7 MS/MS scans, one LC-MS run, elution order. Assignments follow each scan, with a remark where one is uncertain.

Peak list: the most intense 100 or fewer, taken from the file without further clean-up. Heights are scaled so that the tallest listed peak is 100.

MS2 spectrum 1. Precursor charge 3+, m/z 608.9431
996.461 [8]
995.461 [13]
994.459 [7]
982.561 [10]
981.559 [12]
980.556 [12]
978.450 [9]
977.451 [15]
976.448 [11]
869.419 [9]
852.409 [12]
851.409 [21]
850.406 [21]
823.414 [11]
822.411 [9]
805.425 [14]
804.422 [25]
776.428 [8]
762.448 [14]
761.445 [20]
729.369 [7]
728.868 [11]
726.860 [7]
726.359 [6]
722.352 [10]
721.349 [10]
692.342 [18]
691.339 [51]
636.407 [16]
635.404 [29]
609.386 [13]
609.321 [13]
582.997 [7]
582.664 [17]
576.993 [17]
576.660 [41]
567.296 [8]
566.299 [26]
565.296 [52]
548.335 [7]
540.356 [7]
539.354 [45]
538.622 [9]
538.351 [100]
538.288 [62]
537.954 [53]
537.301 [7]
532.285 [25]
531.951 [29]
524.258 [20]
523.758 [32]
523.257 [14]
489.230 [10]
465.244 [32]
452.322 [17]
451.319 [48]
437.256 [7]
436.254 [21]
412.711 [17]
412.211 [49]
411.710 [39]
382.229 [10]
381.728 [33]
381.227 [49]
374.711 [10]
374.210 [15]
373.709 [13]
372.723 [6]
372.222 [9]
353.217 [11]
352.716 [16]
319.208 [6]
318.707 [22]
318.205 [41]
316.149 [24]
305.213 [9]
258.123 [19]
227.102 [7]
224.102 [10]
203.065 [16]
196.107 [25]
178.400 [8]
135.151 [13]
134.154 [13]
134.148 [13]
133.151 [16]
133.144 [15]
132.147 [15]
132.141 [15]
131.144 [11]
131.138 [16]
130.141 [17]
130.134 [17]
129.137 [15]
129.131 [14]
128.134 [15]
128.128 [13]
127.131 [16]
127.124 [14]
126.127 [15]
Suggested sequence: (+304.21)-MESS(+79.97)FGS(+79.97)PSK(+304.21), 95%
Mods: a TMTpro tag on the N-terminus, phosphorylation on S4, phosphorylation on S7 and a TMTpro tag on K10
Protein: Activating transcription factor 7-interacting protein 1 (ATF7IP, Q6VMQ6)
Location: 471-480
Identified fragments: y(2) (538.351) | b(2) (565.296) | y(5)-H3PO4^2 (381.227) | y(1) (451.319) | y(2)+i (539.354) | y(3)^2 (318.205) | y(5)-H3PO4^2+i (381.728) | y(3) (635.404) | b(2)+i (566.299) | y(3)^2+i (318.707) | b(1) (436.254) | y(5)-H3PO4 (761.445) | tag reporter (130.141) | tag reporter (130.134) | y(1)+i (452.322) | tag reporter (133.151) | tag reporter (127.131) | y(3)+i (636.407) | tag reporter (131.138) | y(4)-H3PO4^2 (352.716) | tag reporter (132.141) | tag reporter (129.137) | tag reporter (133.144) | tag reporter (126.127) | tag reporter (132.147) | tag reporter (128.134) | tag reporter (127.124) | tag reporter (129.131) | y(5)-H3PO4+i (762.448) | tag reporter (135.151) | tag reporter (134.154) | tag reporter (134.148) | tag reporter (128.128) | tag reporter (131.144) | y(4)-H3PO4^2+i (353.217) | b(4)-H3PO4 (721.349) | y(5)-H3PO4^2+2i (382.229) | b(4)-H3PO4+i (722.352) | whole tag (305.213) | b(1)+i (437.256) | y(2)+2i (540.356) | a(2) (537.301) | y(3)^2+2i (319.208)

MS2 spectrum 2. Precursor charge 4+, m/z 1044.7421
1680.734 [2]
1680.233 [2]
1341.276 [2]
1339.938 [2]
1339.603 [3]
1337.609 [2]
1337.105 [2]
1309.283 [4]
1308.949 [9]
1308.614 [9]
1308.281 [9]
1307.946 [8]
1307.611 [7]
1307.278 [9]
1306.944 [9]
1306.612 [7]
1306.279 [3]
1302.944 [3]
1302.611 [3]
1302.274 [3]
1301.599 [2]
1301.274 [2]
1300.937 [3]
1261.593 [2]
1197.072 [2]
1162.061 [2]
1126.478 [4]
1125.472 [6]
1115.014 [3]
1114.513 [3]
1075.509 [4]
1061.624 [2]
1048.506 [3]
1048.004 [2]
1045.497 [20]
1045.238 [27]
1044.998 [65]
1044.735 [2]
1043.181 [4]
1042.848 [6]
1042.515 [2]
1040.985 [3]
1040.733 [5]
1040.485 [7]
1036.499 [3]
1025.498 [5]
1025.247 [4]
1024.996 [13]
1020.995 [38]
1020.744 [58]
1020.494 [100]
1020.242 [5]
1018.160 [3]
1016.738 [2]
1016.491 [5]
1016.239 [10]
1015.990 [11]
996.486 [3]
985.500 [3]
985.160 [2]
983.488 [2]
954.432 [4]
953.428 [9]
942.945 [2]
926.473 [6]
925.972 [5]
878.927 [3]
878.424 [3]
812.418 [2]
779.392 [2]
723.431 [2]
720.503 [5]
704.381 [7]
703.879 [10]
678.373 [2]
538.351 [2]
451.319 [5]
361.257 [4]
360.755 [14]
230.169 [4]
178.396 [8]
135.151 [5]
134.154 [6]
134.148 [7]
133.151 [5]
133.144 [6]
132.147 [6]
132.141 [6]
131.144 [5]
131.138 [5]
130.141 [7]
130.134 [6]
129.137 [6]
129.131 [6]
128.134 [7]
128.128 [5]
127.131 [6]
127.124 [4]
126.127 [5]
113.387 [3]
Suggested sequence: (+304.21)-SNTAC(+57.02)DGDK(+304.21)ES(+79.97)EVEDVETDSGNSPEDLRK(+304.21), 99%
Mods: a TMTpro tag on the N-terminus, carbamidomethylation on C5, a TMTpro tag on K9, phosphorylation on S11 and a TMTpro tag on K29
Protein: Mesoderm induction early response protein 3 (MIER3, Q7Z3K6)
Location: 146-174
Identified fragments: y(3)^2 (360.755) | y(10)^2 (703.879) | b(6) (953.428) | tag reporter (134.148) | tag reporter (130.141) | precursor-NH3^4 (1040.485) | tag reporter (128.134) | y(10)^2+i (704.381) | tag reporter (133.144) | b(8) (1125.472) | tag reporter (132.141) | tag reporter (127.131) | tag reporter (130.134) | tag reporter (132.147) | tag reporter (129.131) | tag reporter (129.137) | y(14)^2+i (926.473) | tag reporter (134.154) | tag reporter (133.151) | tag reporter (135.151) | tag reporter (131.138) | tag reporter (131.144) | y(1) (451.319) | y(14)^2 (925.972) | tag reporter (126.127) | precursor-NH3^4+i (1040.733) | y(3) (720.503) | tag reporter (128.128) | precursor-H3PO4^4 (1020.242) | tag reporter (127.124) | y(3)^2+i (361.257) | b(6)+i (954.432) | b(8)+i (1126.478) | y(16)^2+i (1048.506) | b(15)-H3PO4^2+i (1115.014) | precursor-NH3^4+2i (1040.985) | b(15)-H3PO4^2 (1114.513) | b(11)-H3PO4^2 (878.424) | b(11)-H3PO4^2+i (878.927) | b(4) (678.373) | y(16)^2 (1048.004) | precursor^4 (1044.735) | b(12)-H3PO4^2 (942.945) | y(18)^2 (1162.061) | y(15)^2 (983.488) | b(9)^2 (779.392) | y(6) (1061.624)

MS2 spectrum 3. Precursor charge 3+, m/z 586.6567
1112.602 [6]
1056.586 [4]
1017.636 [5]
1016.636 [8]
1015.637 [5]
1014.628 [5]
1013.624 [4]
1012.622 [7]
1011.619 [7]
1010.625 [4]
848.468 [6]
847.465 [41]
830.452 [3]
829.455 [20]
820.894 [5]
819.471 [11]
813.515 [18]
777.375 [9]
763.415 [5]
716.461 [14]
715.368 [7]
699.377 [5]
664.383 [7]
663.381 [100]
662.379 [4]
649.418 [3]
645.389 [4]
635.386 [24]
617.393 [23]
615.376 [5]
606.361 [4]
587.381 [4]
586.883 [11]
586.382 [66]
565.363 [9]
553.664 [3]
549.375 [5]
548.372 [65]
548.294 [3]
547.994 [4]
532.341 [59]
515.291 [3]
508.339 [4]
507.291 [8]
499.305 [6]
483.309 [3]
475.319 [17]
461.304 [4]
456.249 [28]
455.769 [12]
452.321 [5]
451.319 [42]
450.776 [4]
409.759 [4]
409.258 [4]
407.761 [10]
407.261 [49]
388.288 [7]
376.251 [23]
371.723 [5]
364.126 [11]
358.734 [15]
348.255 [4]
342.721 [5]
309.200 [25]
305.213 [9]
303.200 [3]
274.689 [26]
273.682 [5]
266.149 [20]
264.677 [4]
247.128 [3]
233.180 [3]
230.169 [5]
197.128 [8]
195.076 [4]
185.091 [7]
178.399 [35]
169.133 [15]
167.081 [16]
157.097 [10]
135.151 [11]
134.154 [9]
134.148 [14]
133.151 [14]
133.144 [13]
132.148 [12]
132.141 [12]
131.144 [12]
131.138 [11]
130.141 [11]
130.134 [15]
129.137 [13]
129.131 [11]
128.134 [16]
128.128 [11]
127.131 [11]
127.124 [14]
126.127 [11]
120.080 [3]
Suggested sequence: (+304.21)-AVGMPSPVS(+79.97)PK(+304.21), 99%
Mods: a TMTpro tag on the N-terminus, phosphorylation on S9 and a TMTpro tag on K11
Protein: AF4/FMR2 family member 4 (AFF4, Q9UHB7)
Location: 1050-1060
Identified fragments: b(4) (663.381) | y(2) (548.372) | b(3) (532.341) | y(5)-H3PO4^2 (407.261) | y(1) (451.319) | b(6) (847.465) | y(5)^2 (456.249) | y(2)^2 (274.689) | y(3)-H3PO4^2 (309.200) | a(4) (635.386) | b(1) (376.251) | y(3)-H3PO4 (617.393) | b(6)-H2O (829.455) | y(5)-H3PO4 (813.515) | b(2) (475.319) | tag reporter (128.134) | int(PS-H2O) (167.081) | y(4)-H3PO4^2 (358.734) | int(PV-CO) (169.133) | tag reporter (130.134) | y(4)-H3PO4 (716.461) | tag reporter (133.151) | tag reporter (127.124) | tag reporter (134.148) | tag reporter (129.137) | tag reporter (133.144) | tag reporter (131.144) | tag reporter (132.148) | tag reporter (132.141) | tag reporter (126.127) | tag reporter (130.141) | int(PVS(+79.97)) (364.126) | tag reporter (131.138) | tag reporter (127.131) | tag reporter (129.131) | a(6) (819.471) | tag reporter (135.151) | tag reporter (128.128) | int(VG) (157.097) | y(5)-H3PO4^2+i (407.761) | tag reporter (134.154) | whole tag (305.213) | int(PV) (197.128) | y(3) (715.368) | b(4)+i (664.383) | int(PS) (185.091) | b(6)+i (848.468) | y(7)-H3PO4^2 (499.305) | b(9)-H3PO4 (1112.602) | y(1)+i (452.321) | y(2)+i (549.375) | a(1) (348.255) | y(6)-H3PO4^2 (450.776) | b(6)-H2O+i (830.452) | y(7)^2 (548.294)

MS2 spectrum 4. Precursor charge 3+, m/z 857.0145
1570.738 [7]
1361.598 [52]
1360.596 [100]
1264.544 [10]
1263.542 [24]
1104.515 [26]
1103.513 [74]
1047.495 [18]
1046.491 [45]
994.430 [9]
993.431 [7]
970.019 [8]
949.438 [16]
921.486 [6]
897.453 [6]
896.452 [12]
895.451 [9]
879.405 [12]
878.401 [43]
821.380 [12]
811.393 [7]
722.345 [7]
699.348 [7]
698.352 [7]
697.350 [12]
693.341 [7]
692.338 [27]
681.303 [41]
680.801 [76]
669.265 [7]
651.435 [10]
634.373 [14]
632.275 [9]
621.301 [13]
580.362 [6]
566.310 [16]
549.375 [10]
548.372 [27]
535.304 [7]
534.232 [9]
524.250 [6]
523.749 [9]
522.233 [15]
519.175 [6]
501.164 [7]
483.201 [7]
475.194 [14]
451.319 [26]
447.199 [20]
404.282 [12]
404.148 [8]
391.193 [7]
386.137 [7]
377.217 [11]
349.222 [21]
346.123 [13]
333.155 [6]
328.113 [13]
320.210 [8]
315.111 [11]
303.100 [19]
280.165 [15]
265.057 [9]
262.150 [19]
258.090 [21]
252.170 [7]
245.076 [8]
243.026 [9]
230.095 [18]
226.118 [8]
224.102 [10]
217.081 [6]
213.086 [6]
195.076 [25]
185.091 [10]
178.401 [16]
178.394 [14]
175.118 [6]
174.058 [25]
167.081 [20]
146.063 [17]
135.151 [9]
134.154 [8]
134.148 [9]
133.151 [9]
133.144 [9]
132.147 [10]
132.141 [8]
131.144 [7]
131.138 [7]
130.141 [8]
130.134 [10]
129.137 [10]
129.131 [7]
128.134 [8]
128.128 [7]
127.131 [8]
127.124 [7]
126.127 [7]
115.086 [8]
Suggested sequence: (+42.01)-METDESPS(+79.97)PLPC(+57.02)GPAGEAVMESR, 50% / (+42.01)-METDES(+79.97)PSPLPC(+57.02)GPAGEAVMESR, 50%
Protein: Microprocessor complex subunit DGCR8 (DGCR8, Q8WYQ5)
Location: 1-23
Identified fragments (best match): y(13) (1360.596) | y(13)^2 (680.801) | y(11) (1103.513) | y(13)+i (1361.598) | y(10) (1046.491) | y(8) (878.401) | y(13)^2+i (681.303) | y(6) (692.338) | y(11)+i (1104.515) | b(1) (174.058) | y(12) (1263.542) | int(PC(+57.02)) (258.090) | int(SP-H2O) (167.081) | b(2) (303.100) | y(2) (262.150) | y(10)+i (1047.495) | int(PC(+57.02)-CO) (230.095) | a(1) (146.063) | y(9) (949.438) | y(4) (522.233) | int(PS(+79.97)PL) (475.194) | int(ETD) (346.123) | y(5) (621.301) | int(ETD-H2O) (328.113) | y(7) (821.380) | y(8)+i (879.405) | int(PC(+57.02)G) (315.111) | y(12)+i (1264.544) | int(SP) (185.091) | tag reporter (130.134) | tag reporter (132.147) | tag reporter (129.137) | y(10)^2 (523.749) | tag reporter (135.151) | int(PS(+79.97)) (265.057) | tag reporter (134.148) | y(12)^2 (632.275) | tag reporter (133.151) | tag reporter (133.144) | tag reporter (130.141) | tag reporter (134.154) | tag reporter (132.141) | tag reporter (128.134) | int(DE) (245.076) | b(3) (404.148) | int(GPA) (226.118) | tag reporter (127.131) | tag reporter (128.128) | y(15) (1570.738) | b(4)-H2O (501.164) | tag reporter (126.127) | b(3)-H2O (386.137) | tag reporter (129.131) | tag reporter (127.124) | tag reporter (131.144) | tag reporter (131.138) | int(PC(+57.02)GPA) (483.201) | y(3) (391.193) | y(6)+i (693.341) | y(1) (175.118) | int(TD) (217.081) | y(10)^2+i (524.250) | b(4) (519.175)

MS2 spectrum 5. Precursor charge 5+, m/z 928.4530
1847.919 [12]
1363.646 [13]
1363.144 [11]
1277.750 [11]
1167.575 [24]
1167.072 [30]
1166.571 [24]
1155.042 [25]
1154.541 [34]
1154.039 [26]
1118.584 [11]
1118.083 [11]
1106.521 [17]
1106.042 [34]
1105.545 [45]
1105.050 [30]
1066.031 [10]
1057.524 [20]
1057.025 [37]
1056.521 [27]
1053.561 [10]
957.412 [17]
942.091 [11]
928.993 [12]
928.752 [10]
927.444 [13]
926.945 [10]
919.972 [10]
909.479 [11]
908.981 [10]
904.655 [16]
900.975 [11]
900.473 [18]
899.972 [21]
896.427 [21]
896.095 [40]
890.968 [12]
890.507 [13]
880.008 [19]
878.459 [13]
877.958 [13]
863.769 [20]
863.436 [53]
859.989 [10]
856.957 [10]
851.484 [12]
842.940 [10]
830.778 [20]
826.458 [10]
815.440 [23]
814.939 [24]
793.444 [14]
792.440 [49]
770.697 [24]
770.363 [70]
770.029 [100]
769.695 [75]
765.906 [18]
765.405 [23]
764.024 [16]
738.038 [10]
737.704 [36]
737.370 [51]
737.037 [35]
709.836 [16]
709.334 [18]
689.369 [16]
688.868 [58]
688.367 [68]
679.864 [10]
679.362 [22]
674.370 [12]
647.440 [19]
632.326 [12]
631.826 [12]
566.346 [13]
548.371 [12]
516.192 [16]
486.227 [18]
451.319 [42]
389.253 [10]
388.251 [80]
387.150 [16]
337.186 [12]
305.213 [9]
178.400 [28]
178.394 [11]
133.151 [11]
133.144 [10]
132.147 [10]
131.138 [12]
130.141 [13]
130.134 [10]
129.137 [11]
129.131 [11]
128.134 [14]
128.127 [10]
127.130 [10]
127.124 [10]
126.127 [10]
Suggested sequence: (+304.21)-T(+79.97)PPRDLPTIPGVTSPSSDEPPMEASQSHLRNS(+79.97)PEDK(+304.21), 70% / (+304.21)-T(+79.97)PPRDLPTIPGVTSPSSDEPPMEASQS(+79.97)HLRNSPEDK(+304.21), 15%
Protein: Eukaryotic translation initiation factor 4E-binding protein 1 (EIF4EBP1, Q13541)
Location: 70-105
Identified fragments (best match): y(17)^3+i (770.029) | y(17)^3 (769.695) | y(17)^3+2i (770.363) | b(9)^2 (688.367) | b(9)^2+i (688.868) | y(4) (792.440) | y(17)-H3PO4^2+i (1105.545) | y(1) (451.319) | y(16)-H3PO4^2+i (1057.025) | y(17)^2+i (1154.541) | y(17)-H3PO4^2+2i (1106.042) | b(19)^2+i (1167.072) | y(17)-H3PO4^2 (1105.050) | y(16)-H3PO4^2 (1056.521) | y(17)^2 (1154.039) | y(17)^2+2i (1155.042) | y(17)^3+3i (770.697) | b(12)^2 (814.939) | b(19)^2+2i (1167.575) | b(19)^2 (1166.571) | b(12)^2+i (815.440) | b(11)^2 (765.405) | b(9)-H2O^2 (679.362) | b(14)-H2O^2 (899.972) | y(16)-H3PO4^2+2i (1057.524) | b(11)^2+i (765.906) | b(1) (486.227) | b(14)-H2O^2+i (900.473) | b(9)^2+2i (689.369) | int(PSSDE) (516.192) | int(PSSD) (387.150) | tag reporter (128.134) | y(4)+i (793.444) | y(13)-H3PO4^2 (877.958) | tag reporter (130.141) | y(13)-H3PO4^2+i (878.459) | y(2) (566.346) | tag reporter (131.138) | b(8)^2+i (632.326) | b(8)^2 (631.826) | b(9)-H3PO4 (1277.750) | tag reporter (133.151) | b(14)^2+i (909.479) | b(14)-H2O^2+2i (900.975) | tag reporter (129.131) | tag reporter (129.137) | tag reporter (126.127) | tag reporter (133.144) | b(14)-H3PO4^2 (859.989) | tag reporter (132.147) | b(9)-H2O^2+i (679.864) | tag reporter (128.127) | tag reporter (130.134) | tag reporter (127.124) | b(14)^2 (908.981) | b(13)-NH3^2 (856.957) | tag reporter (127.130) | whole tag (305.213)

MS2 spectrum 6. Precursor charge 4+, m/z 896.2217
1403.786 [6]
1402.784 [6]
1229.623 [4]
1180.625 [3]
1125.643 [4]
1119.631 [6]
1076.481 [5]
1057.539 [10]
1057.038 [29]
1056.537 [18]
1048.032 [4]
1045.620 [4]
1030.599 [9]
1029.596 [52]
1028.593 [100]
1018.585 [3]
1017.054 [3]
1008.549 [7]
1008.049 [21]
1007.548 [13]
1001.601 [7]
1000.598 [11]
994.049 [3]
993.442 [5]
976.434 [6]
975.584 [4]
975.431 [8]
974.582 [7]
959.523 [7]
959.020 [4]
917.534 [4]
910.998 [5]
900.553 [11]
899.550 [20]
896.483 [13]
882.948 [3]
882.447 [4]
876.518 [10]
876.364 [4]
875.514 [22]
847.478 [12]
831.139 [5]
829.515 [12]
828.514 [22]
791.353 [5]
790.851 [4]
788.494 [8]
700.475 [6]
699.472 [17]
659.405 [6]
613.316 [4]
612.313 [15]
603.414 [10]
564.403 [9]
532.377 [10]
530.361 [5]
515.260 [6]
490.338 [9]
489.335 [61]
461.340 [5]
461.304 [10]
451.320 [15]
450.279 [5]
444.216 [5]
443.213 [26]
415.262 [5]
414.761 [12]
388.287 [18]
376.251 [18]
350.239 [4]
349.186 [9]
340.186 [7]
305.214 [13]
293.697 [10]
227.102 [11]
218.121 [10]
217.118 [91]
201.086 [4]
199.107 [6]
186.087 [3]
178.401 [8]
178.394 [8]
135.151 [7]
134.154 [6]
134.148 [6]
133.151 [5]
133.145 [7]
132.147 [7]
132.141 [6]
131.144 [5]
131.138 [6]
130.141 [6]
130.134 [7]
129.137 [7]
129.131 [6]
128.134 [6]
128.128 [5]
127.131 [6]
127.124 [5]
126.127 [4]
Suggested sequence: (+304.21)-ALPLEAEPPPGPPS(+79.97)PSVTTEGQAVK(+304.21)PEPT, 55% / (+304.21)-ALPLEAEPPPGPPSPS(+79.97)VTTEGQAVK(+304.21)PEPT, 15% / (+304.21)-ALPLEAEPPPGPPSPSVT(+79.97)TEGQAVK(+304.21)PEPT, 10% / (+304.21)-ALPLEAEPPPGPPSPSVTT(+79.97)EGQAVK(+304.21)PEPT, 10%
Protein: Zinc finger protein 276 (ZNF276, Q8N554)
Location: 586-614
Identified fragments (best match): b(7) (1028.593) | y(2) (217.118) | b(2) (489.335) | b(7)+i (1029.596) | y(4) (443.213) | y(5) (875.514) | b(5) (828.514) | b(6) (899.550) | b(1) (376.251) | b(4) (699.472) | whole tag (305.214) | b(5)+i (829.515) | a(7) (1000.598) | b(6)+i (900.553) | int(EP) (227.102) | y(5)+i (876.518) | y(2)+i (218.121) | int(AVK(+304.21)) (603.414) | int(VK(+304.21)) (532.377) | b(2)+i (490.338) | int(PPPG) (349.186) | b(7)+2i (1030.599) | tag reporter (132.147) | tag reporter (130.134) | int(PLE) (340.186) | a(7)+i (1001.601) | tag reporter (129.137) | y(6) (974.582) | tag reporter (135.151) | tag reporter (133.145) | tag reporter (131.138) | y(2)-H2O (199.107) | tag reporter (127.131) | tag reporter (134.154) | b(4)+i (700.475) | tag reporter (132.141) | tag reporter (134.148) | tag reporter (128.134) | tag reporter (129.131) | tag reporter (130.141) | int(K(+304.21)PE) (659.405) | tag reporter (128.128) | tag reporter (131.144) | y(4)+i (444.216) | tag reporter (133.151) | int(K(+304.21)P) (530.361) | a(2) (461.340) | tag reporter (127.124) | tag reporter (126.127) | y(7) (1045.620) | int(EA) (201.086) | b(8) (1125.643) | y(6)+i (975.584) | int(GQ) (186.087)

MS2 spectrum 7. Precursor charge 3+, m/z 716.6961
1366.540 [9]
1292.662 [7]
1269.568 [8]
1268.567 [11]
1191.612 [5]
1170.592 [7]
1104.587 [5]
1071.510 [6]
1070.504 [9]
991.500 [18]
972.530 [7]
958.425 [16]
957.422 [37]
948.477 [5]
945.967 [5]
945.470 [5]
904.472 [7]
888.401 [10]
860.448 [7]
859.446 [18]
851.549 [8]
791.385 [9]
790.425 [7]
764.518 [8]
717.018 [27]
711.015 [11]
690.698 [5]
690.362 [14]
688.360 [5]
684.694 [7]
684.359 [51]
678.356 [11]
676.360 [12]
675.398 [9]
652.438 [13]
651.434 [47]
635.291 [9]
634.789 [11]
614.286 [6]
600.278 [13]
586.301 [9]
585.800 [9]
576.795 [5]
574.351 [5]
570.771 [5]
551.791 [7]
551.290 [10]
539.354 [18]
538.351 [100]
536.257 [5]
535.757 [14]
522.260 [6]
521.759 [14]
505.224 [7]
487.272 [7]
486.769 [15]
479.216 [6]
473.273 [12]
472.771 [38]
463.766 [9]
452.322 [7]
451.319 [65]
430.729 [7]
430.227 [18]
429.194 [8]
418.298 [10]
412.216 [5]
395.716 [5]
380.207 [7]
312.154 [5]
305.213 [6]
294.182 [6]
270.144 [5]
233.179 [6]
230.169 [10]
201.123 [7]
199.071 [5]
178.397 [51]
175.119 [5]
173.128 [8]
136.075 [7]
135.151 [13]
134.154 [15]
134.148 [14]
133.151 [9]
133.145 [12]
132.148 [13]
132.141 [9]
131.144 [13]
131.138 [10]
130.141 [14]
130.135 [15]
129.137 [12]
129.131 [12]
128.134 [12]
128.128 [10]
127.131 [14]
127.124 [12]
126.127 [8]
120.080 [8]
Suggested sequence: (+304.21)-LSS(+79.97)TDS(+79.97)LESLLSK(+304.21), 75% / (+304.21)-LSST(+79.97)DS(+79.97)LESLLSK(+304.21), 10% / (+304.21)-LS(+79.97)STDS(+79.97)LESLLSK(+304.21), 10%
Protein: Isoform 2 of HBS1-like protein (HBS1L, Q9Y450-2)
Location: 244-256
Identified fragments (best match): y(2) (538.351) | y(1) (451.319) | y(3) (651.434) | b(6)-H3PO4 (957.422) | y(2)+i (539.354) | b(6)-H3PO4+i (958.425) | tag reporter (134.154) | tag reporter (130.135) | tag reporter (127.131) | tag reporter (130.141) | tag reporter (134.148) | tag reporter (131.144) | tag reporter (135.151) | y(3)+i (652.438) | tag reporter (132.148) | tag reporter (133.145) | tag reporter (128.134) | tag reporter (129.131) | tag reporter (127.124) | tag reporter (129.137) | precursor-NH3^3 (711.015) | tag reporter (131.138) | b(1) (418.298) | tag reporter (128.128) | b(5) (888.401) | tag reporter (133.151) | b(7)-H3PO4 (1070.504) | tag reporter (132.141) | b(9)-H2O (1366.540) | b(4)-H3PO4 (675.398) | tag reporter (126.127) | y(5) (851.549) | y(4) (764.518) | b(5)-H3PO4 (790.425) | y(1)+i (452.322) | b(7)-H3PO4+i (1071.510) | whole tag (305.213) | b(3)-H3PO4 (574.351) | y(9)^2 (688.360)

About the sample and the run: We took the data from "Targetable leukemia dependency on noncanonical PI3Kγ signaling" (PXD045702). The sample under study is from Homo sapiens. Sample details: extract: phosphopeptide enrichment (Fe-NTA). Cleavage enzyme: trypsin. Spectra were recorded on Orbitrap Fusion Lumos using HCD fragmentation.